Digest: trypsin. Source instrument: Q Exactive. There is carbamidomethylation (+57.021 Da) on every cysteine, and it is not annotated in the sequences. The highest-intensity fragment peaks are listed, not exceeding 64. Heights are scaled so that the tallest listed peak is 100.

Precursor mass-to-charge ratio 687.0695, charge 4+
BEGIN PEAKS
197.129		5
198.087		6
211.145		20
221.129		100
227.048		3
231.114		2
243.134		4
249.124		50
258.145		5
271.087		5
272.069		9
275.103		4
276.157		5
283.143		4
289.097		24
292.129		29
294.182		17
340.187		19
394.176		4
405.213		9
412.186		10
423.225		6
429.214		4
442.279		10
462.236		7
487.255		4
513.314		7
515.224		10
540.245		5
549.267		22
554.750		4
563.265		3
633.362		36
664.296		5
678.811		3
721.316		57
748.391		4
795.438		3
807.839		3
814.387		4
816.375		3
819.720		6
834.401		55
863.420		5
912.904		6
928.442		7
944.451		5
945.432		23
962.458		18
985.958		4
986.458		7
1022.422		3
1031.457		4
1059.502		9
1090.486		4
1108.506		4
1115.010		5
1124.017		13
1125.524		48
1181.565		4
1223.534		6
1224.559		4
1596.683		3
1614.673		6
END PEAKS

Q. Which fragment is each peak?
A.
294.182  y2 +FK
423.225  y3 +E
633.362  y5 +PL
748.391  y6 +D
863.420  y7 +D
834.401  y14++
928.442  y16++ +ST
985.958  y17++ +D
1059.502  y18++ +F
1124.017  y19++ +E
819.720  y21+++ +PI
289.097  b2 +CQ
405.213  y3-H2O
487.255  y8-H2O++
1115.010  y19-H2O++
271.087  b2-H2O
272.069  b2-NH3
340.187  internal-PIE
986.458  y17++ iso1

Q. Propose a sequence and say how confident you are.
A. CQPIEFDSTGNRDYAKDDPLEFK
Assignment confidence: almost certain
Other contenders: nothing close